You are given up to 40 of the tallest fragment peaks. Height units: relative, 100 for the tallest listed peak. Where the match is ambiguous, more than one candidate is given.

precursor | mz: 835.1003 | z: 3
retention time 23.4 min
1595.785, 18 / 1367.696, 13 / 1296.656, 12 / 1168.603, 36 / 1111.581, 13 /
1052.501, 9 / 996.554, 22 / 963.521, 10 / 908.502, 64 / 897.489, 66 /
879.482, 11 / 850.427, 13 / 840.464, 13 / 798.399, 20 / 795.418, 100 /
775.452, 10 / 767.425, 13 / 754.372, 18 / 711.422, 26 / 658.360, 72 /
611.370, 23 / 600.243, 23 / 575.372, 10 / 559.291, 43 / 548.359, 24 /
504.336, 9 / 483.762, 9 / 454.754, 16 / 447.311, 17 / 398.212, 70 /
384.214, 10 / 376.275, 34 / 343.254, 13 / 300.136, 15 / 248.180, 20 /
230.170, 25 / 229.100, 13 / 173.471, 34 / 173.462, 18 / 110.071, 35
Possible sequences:
1) (tmt)-DVDVHIPMAQGDVGEYTAK(tmt) (0.99)
Modifications: a TMT 6/10/11-plex tag on the N-terminus and a TMT 6/10/11-plex tag on K19 | Theoretical neutral mass: 2502.2830 Da | Precursor mass error: -1.6 ppm | Bond coverage: 15 of 18 | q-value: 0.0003 | From protein: Branched-chain-amino-acid aminotransferase (CTHT_0062930, G0SE93) | Position in protein: 372-390 | Organism: Chaetomium thermophilum | Observed mass: 2502.279 Da
Peak annotations:
795.418 → b5+
658.360 → b4+
398.212 → b5++
897.489 → y6+
908.502 → b6+
559.291 → b3+
1168.603 → y9+
110.071 → imm(H)
376.275 → y1+
711.422 → y4+
230.170 → intact tag
548.359 → y3+
600.243 → int. PMAQGD
996.554 → y7+
798.399 → y13++
1595.785 → y13+
754.372 → b12++
447.311 → y2+
454.754 → b6++
300.136 → int. PMA
1111.581 → y8+
1367.696 → y11+
229.100 → int. PM
767.425 → a5+
840.464 → y5+
1296.656 → y10+
879.482 → y6-H2O+

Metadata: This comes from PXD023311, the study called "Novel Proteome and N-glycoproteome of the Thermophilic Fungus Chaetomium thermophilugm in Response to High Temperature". Species of origin: Thermochaetoides thermophila. Experimental condition: strain: CGMCC 3.17990; material: mycelium; medium: CCM medium; time: 3 days growth; temperature: 30, 50 and 55 °C mixed in one TMT set; fraction: 1. The digest was prepared with trypsin. The fragmentation method was HCD, and the measurements were made on Q Exactive Plus.